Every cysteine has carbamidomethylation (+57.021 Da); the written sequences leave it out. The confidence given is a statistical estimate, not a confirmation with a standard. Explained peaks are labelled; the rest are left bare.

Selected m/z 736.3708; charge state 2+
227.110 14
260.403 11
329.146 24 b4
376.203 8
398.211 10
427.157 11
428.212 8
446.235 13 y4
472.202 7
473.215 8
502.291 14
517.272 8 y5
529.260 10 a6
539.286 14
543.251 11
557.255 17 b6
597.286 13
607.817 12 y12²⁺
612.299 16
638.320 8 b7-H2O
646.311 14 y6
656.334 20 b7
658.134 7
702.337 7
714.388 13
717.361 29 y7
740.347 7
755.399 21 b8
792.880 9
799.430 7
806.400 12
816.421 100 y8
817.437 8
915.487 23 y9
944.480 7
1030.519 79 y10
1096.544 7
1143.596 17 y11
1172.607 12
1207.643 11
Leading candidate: DAAALDVVAEAAEAR (confidence 99%)
Modifications: none; Elemental formula: C61H102N18O24; Calculated mass: 1470.7314 Da; Error: -3.0 ppm; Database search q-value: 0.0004; Source protein: Uncharacterized protein (CHLRE_03g145867v5, A0A2K3DVD3); Position in protein: 320-334; Measured neutral mass: 1470.727 Da

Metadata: This one is from Chlamydomonas reinhardtii. Sample conditions: material: purified mitochondria; extract: immunoprecipitation eluate. The protein sample was treated with trypsin for digestion. Instrument of acquisition: Q Exactive.